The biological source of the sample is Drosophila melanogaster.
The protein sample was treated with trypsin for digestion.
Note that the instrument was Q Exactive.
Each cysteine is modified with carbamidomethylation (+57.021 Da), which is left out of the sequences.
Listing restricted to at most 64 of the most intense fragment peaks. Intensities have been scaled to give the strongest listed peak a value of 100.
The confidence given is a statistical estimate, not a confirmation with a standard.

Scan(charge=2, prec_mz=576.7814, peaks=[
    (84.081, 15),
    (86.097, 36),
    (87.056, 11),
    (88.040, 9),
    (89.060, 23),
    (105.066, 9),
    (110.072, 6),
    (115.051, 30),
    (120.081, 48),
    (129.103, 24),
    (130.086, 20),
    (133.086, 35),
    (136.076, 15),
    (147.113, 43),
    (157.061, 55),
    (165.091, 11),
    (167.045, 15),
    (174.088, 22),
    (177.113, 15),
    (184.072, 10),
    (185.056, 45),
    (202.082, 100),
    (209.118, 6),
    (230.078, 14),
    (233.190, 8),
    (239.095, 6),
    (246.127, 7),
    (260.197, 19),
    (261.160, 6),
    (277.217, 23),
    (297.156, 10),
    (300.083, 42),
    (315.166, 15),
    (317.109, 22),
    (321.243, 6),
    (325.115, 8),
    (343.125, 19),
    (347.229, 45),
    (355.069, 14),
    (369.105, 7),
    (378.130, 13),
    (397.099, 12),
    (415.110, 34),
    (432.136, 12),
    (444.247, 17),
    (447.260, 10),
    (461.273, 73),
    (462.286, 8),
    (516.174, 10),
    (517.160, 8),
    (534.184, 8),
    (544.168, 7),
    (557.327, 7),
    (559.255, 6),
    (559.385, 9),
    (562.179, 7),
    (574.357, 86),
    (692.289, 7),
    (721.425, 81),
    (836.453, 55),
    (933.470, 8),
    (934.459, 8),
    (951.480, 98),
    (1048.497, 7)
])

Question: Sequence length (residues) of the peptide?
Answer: Residue count: 10.

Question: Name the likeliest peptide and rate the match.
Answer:
1. SNDDFLNSLK (near certain)

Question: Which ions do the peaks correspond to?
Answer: 147.11 y1+, 260.20 y2+, 347.23 y3+, 461.27 y4+, 574.36 y5+, 721.43 y6+, 836.45 y7+, 951.48 y8+, 202.08 b2+, 317.11 b3+, 432.14 b4+, 692.29 b6+, 129.10 y1-H2O+, 130.09 y1-NH3+, 444.25 y4-NH3+, 557.33 y5-NH3+, 933.47 y8-H2O+, 934.46 y8-NH3+, 1048.50 y9-NH3+, 184.07 b2-H2O+, 185.06 b2-NH3+, 300.08 b3-NH3+, 415.11 b4-NH3+, 562.18 b5-NH3+, 174.09 a2+, 230.08 int. ND, 261.16 int. FL, 297.16 int. LNS-H2O, 315.17 int. LNS, 378.13 int. DDF, 84.08 K-NH3 immonium, 86.10 L/I immonium, 87.06 N immonium, 88.04 D immonium, 120.08 F immonium

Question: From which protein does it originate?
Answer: RE04467p (Dmel\CG9782, Q9VXE4), residues 112 to 121.

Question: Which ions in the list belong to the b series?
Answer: b2, b3, b4 and b6.

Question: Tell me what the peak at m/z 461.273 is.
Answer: m/z 461.273 is due to y4+, that is, the last 4 residues (NSLK), charge 1+.